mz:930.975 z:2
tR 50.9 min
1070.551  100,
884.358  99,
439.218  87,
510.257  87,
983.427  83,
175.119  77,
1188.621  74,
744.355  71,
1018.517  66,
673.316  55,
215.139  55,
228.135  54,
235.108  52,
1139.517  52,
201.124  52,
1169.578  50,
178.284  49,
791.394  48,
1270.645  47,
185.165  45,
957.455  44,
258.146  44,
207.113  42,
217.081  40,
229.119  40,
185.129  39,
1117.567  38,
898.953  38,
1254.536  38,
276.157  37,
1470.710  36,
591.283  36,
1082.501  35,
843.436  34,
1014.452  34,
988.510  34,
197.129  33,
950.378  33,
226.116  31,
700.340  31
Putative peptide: KFDEATVLNVAYAYEK, 0.99
Formula: C86H129N19O27
Cleavages seen: 9 of 15
Residues whose order the peaks leave open: K1-A5, T6-V7, E15-K16
Fragment assignments: 276.157: y2 | 439.218: y3 | 510.257: y4 | 673.316: y5 | 744.355: y6 | 843.436: y7 | 957.455: y8 | 1070.551: y9 | 1270.645: y11 | 591.283: b5 | 791.394: b7 | 1018.517: b9 | 1117.567: b10 | 1188.621: b11 | 258.146: y2-H2O | 201.124: internal TV | 207.113: internal AY-CO | 228.135: internal LN | 235.108: internal AY

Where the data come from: The protease used was trypsin. The instrument was Orbitrap Fusion Lumos.